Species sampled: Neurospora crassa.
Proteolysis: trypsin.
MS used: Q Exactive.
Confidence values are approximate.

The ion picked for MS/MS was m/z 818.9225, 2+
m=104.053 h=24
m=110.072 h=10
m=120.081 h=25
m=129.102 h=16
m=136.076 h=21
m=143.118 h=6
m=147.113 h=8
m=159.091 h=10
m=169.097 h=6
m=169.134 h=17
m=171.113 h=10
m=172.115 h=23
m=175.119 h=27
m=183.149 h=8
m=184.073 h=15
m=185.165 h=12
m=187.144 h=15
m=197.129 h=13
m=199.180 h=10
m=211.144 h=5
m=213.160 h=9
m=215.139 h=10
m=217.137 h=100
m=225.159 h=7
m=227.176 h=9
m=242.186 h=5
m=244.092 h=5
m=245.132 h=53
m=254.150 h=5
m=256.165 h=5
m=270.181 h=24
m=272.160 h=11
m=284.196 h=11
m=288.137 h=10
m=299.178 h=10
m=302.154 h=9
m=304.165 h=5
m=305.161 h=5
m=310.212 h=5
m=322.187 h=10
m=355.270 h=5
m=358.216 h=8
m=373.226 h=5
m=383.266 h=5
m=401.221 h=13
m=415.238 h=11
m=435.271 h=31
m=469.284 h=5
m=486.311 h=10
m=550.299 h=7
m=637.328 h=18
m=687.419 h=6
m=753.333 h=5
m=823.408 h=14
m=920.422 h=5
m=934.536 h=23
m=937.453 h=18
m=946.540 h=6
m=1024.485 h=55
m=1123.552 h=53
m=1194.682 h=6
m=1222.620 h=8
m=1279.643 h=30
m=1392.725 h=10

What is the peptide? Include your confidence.
MLLGVVSNWSDIFR, probability 0.90

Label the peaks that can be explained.
104.053 is imm. M | 120.081 is imm. F | 143.118 is internal-LG-CO | 159.091 is imm. W | 171.113 is internal-LG | 175.119 is y1 | 199.180 is internal-LL-CO | 217.137 is a2 | 227.176 is internal-LL | 245.132 is b2 | 256.165 is internal-GVV | 270.181 is internal-LGV | 284.196 is internal-LLG | 305.161 is y2-NH3 | 322.187 is y2 | 358.216 is b3 | 383.266 is internal-LLGV | 415.238 is b4 | 435.271 is y3 | 550.299 is y4 | 637.328 is y5 | 823.408 is y6 | 920.422 is y7-NH3 | 937.453 is y7 | 1024.485 is y8 | 1123.552 is y9 | 1222.620 is y10 | 1279.643 is y11 | 1392.725 is y12

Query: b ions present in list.
b2, b3 and b4.

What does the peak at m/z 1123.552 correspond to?
mz=1123.552; ion=y9; description=the last 9 residues (VSNWSDIFR), charge 1+

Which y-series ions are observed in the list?
y1, y2, y3, y4, y5, y6, y7, y8, y9, y10, y11 and y12.